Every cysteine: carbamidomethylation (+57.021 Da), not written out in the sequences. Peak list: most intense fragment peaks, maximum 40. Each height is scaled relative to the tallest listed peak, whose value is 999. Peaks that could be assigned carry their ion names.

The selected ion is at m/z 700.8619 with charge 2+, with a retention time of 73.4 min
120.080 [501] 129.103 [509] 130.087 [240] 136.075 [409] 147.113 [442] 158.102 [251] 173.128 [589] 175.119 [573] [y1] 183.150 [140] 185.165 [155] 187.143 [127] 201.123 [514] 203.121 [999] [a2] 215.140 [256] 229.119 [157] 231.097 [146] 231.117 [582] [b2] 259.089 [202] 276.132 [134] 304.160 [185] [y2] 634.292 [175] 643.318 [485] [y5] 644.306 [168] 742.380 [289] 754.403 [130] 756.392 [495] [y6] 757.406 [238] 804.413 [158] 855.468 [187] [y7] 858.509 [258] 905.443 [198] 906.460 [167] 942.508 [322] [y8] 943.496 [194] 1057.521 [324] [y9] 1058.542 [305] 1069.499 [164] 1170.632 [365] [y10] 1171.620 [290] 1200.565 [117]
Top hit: MVLDSVLTTHER (confident, 99%)
Modifications: none
Formula: C59H101N17O20S
Share of listed intensity explained: 37%
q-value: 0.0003
Species: Rattus norvegicus
Observed mass: 1399.709 Da
Order not shown by the fragments: M1-V2, T8-H10

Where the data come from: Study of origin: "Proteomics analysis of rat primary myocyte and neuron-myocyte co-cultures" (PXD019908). The sample under study is from Rattus norvegicus. Sample details: material: neonatal cardiomyocyte and sympathetic neuron co-culture cells; treatment: co-culture with sympathetic stellate neurons. Digest: trypsin. Recorded on Q Exactive.